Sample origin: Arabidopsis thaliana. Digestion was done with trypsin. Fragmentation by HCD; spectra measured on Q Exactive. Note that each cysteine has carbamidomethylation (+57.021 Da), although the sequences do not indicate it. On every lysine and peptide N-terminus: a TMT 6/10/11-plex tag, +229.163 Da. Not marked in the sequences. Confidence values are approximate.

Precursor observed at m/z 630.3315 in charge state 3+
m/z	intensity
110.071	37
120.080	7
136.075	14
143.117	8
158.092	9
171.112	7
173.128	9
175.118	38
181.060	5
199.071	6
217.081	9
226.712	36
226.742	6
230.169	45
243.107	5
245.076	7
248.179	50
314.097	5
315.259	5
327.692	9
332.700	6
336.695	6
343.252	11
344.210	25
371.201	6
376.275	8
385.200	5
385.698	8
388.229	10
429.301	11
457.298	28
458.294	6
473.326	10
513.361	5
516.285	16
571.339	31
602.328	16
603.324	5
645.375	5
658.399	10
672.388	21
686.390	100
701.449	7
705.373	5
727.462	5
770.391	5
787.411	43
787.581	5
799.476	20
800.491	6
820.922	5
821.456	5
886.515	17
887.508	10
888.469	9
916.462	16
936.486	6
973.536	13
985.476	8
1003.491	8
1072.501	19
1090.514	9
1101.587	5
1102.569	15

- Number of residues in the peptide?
  15 residues.

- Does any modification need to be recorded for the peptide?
  None to report.

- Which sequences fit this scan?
  1) NINTDESSIGLQNVR (99%)

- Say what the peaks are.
  143.117 -> internal-IG-CO; 158.092 -> y1-NH3; 171.112 -> internal-IG; 175.118 -> y1; 199.071 -> internal-TD-H2O; 217.081 -> internal-TD; 230.169 -> cleaved tag; 243.107 -> internal-QN; 245.076 -> internal-DE; 344.210 -> b1; 371.201 -> y3-NH3; 388.229 -> y3; 429.301 -> a2; 457.298 -> b2; 458.294 -> b2 iso1; 516.285 -> y4; 571.339 -> b3; 672.388 -> b4; 686.390 -> y6; 770.391 -> b5-NH3; 787.411 -> b5; 799.476 -> y7; 800.491 -> y7 iso1; 886.515 -> y8; 887.508 -> y8 iso1; 888.469 -> a6; 916.462 -> b6; 973.536 -> y9; 985.476 -> b7-H2O; 1003.491 -> b7; 1072.501 -> b8-H2O; 1090.514 -> b8; 1102.569 -> y10

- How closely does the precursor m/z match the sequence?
  The theoretical value, m/z 630.3357, yields a relative error of -6.7 ppm.

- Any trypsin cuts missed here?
  No.

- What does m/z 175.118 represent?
  m/z 175.118: y1, the last residue (R), charge 1+.

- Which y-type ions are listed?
  y1, y3, y4, y6, y7, y8, y9 and y10.